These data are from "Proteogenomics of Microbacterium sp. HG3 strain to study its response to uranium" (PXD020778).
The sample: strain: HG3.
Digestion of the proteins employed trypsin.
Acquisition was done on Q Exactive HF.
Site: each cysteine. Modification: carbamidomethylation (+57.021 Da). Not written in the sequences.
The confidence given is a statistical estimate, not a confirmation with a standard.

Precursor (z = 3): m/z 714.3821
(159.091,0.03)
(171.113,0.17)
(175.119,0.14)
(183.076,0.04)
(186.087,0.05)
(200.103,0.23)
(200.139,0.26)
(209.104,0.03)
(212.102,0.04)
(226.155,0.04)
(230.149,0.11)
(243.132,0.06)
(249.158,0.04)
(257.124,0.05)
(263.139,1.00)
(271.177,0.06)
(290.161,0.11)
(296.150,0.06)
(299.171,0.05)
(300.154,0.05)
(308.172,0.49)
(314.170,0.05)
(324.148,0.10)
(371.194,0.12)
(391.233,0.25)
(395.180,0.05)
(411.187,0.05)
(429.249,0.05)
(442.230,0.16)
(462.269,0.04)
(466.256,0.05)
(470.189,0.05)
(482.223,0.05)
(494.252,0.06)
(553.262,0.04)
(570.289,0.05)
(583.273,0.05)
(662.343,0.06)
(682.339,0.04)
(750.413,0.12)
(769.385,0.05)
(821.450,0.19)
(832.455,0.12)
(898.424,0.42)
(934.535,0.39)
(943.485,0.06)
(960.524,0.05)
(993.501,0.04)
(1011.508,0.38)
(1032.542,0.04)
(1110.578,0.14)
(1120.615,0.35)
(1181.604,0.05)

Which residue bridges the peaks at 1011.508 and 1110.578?
Spacing 99.070 -> valine (V), residue mass 99.068.

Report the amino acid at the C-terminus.
It is phenylalanine (F).

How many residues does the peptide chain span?
21 residues in total.

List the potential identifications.
AGATKPNEEIVAQGLEAAKPF
Probability: 0.99

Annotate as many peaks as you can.
y2 263.139, b9 898.424, b10 1011.508, int(AK) 200.139, y3 391.233, b3 200.103, int(VA) 171.113, b11 1110.578, int(GLEA) 371.194, y8 832.455, int(TK) 230.149, int(EI) 243.132, int(AAK) 271.177, y9-NH3 943.485, y6 662.343, int(QG) 186.087, int(PNEE) 470.189, int(AQG) 257.124, int(GLE) 300.154, y9 960.524, int(LEA) 314.170, int(VAQ) 299.171, b8 769.385, int(PNEEI) 583.273, b12 1181.604, b5 429.249, y4 462.269, int(PNEEIV) 682.339, int(KP) 226.155, b10-H2O 993.501, int(PN) 212.102

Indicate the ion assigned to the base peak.
Assignment for m/z 263.139: y2, i.e. the last 2 residues (PF), charge 1+.

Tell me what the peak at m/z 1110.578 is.
The peak at m/z 1110.578 comes from b11, that is, the first 11 residues (AGATKPNEEIV), charge 1+.

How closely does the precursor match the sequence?
Computed m/z 714.3794, giving +3.8 ppm error.

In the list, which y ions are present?
y2, y3, y4, y6, y8 and y9.